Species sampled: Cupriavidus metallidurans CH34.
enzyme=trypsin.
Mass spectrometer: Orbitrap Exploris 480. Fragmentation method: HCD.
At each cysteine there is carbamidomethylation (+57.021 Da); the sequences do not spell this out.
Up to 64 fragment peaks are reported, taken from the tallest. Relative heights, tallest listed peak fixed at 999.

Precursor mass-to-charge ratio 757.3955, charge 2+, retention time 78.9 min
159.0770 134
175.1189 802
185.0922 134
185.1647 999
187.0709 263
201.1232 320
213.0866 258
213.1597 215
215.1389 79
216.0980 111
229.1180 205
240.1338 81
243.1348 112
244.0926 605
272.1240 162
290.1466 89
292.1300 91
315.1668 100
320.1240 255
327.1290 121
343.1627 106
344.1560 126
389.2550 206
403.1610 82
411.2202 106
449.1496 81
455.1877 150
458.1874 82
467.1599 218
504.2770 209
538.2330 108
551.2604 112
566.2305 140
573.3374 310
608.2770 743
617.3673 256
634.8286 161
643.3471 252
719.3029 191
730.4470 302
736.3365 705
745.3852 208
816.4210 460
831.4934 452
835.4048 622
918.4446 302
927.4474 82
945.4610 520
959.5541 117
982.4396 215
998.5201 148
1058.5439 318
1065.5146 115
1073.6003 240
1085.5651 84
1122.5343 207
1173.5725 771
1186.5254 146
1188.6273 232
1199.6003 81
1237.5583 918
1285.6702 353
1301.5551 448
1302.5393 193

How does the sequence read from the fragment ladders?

The precursor, m/z 757.3955 with charge state 2+, has neutral mass 1512.776 Da.

Here is the y series, read from the C-terminus and starting from water plus a proton (19.018):
y1 175.1189: +156.1011 = R
y3 389.2550: +214.1361 = perhaps L/I + T (order unknown)
y4 504.2770: +115.0220 = D
y5 617.3673: +113.0903 = L/I
y6 730.4470: +113.0797 = L/I
y7 831.4934: +101.0464 = T
y8 959.5541: +128.0607 = Q
y9 1073.6003: +114.0462 = N
y10 1188.6273: +115.0270 = D
y11 1285.6702: +97.0429 = P
What remains between the final y ion and the whole peptide (MH+)? 228.11 = perhaps D + L/I, or E + V (order unknown)

Result: {228.11}PDNQTLLD{214.1361}R, incomplete where a mass is shown. Each L may be isoleucine.

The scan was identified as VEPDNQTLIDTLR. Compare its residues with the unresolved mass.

- VE: calculated 228.111, observed 228.11
- TL: calculated 214.132, observed 214.1361
The whole peptide comes to 1512.778 Da, against 1512.776 measured.

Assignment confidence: 99%
Fragment annotation: 175.1189: y1; 201.1232: a2; 229.1180: b2; 327.1290: int(PDN); 344.1560: int(NQT); 389.2550: y3; 455.1877: int(PDNQ); 504.2770: y4; 617.3673: y5; 634.8286: y11-NH3(2+); 643.3471: y11(2+); 730.4470: y6; 831.4934: y7; 959.5541: y8; 1073.6003: y9; 1188.6273: y10; 1285.6702: y11